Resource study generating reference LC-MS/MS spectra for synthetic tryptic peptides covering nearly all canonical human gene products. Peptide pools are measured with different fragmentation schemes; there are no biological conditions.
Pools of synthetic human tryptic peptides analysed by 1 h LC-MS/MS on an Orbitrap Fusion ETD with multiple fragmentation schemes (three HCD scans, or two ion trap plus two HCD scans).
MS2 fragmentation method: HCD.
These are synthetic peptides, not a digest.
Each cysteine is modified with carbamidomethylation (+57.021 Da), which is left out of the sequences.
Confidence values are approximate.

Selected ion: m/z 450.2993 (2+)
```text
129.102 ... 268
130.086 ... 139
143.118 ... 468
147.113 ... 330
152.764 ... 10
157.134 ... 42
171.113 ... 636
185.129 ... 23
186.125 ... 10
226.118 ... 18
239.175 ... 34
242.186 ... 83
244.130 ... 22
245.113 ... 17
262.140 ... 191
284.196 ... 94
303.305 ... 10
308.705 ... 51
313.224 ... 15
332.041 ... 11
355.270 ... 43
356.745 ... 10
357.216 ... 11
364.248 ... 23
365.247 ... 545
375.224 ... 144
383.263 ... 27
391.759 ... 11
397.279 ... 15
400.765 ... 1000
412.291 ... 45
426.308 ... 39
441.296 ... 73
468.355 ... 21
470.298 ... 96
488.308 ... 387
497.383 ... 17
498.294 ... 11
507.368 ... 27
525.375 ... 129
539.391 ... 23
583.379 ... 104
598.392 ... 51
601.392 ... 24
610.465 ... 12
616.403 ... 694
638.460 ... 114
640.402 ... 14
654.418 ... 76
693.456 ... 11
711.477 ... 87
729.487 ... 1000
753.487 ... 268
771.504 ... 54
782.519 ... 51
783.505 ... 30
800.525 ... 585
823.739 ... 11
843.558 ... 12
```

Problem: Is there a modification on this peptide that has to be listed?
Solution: The answer is no.

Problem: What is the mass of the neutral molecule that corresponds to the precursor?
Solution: 898.584 Da, where the mass equals 2 times (m/z − 1.00728).

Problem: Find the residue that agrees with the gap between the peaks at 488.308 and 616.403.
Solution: Subtraction gives 128.095, which matches the residue mass of lysine (K) (128.095).

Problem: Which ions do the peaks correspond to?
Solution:
- 129.102: y1-H2O
- 130.086: y1-NH3
- 143.118: a2
- 147.113: y1
- 157.134: int AI-CO
- 171.113: b2
- 185.129: int AI
- 242.186: int IK
- 244.130: y2-H2O
- 245.113: y2-NH3
- 262.140: y2
- 284.196: b3
- 308.705: y5^2
- 313.224: int AIK
- 355.270: int IKI
- 357.216: y3-H2O
- 365.247: y6^2
- 375.224: y3
- 391.759: y7-H2O^2
- 400.765: y7^2
- 412.291: b4
- 426.308: int AIKI
- 441.296: prec-H2O^2
- 468.355: int IKIL
- 470.298: y4-H2O
- 488.308: y4
- 497.383: a5
- 507.368: b5-H2O
- 525.375: b5
- 598.392: y5-H2O
- 610.465: a6
- 616.403: y5
- 638.460: b6
- 711.477: y6-H2O
- 729.487: y6
- 753.487: b7
- 782.519: y7-H2O
- 800.525: y7

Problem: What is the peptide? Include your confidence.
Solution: {"VAIKILDK": "very strong"}

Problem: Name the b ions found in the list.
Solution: b2, b3, b4, b5, b6 and b7.

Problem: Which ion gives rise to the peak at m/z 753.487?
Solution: It is b7 at m/z 753.487: the first 7 residues (VAIKILD), charge 1+.

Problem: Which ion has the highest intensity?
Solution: The signal at m/z 400.765 is annotated y7^2: the last 7 residues (AIKILDK), charge 2+.

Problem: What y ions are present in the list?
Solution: y1, y2, y3, y4, y5, y6 and y7.